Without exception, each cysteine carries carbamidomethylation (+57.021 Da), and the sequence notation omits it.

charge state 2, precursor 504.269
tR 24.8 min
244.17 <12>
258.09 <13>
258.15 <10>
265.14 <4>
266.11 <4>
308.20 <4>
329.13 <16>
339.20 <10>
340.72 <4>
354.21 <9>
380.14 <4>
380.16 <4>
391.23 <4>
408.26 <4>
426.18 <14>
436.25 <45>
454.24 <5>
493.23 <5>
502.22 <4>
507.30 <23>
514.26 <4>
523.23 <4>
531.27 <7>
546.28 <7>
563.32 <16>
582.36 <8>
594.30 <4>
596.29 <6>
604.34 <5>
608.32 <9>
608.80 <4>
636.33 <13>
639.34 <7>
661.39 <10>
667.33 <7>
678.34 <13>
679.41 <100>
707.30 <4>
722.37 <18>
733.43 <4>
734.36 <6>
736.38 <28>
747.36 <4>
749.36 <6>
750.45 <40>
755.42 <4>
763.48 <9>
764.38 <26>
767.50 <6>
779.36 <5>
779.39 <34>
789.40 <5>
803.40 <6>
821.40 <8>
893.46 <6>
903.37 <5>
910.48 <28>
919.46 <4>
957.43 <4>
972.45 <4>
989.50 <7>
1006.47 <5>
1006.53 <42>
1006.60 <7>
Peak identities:
244.17	y2
258.09	b2
329.13	b3
426.18	b4
436.25	PPLQ internal
523.23	b5
582.36	y5
679.41	y6
733.43	y7-NH3
736.38	a7
747.36	b7-NH3
750.45	y7
764.38	b7
893.46	y8-NH3
910.48	y8
Top hit: PCAPPLQPK (99%)
Modified residues: only the fixed ones; Explained intensity: 47%; Cleavages seen: 6 of 8; Protein match: Lipoma-preferred partner homolog (Lpp, Q8BFW7); Position in protein: 364-372; Measured neutral mass: 1006.523 Da

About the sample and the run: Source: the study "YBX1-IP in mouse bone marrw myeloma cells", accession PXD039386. The material is from Mus musculus. The sample: material: bone marrow myeloma cells; treatment: immunoprecipitation with anti-YBX1 antibody; extract: YBX1 immunoprecipitate, in-gel trypsin digest. enzyme=trypsin. Instrument: Q Exactive HF; fragmentation: CID.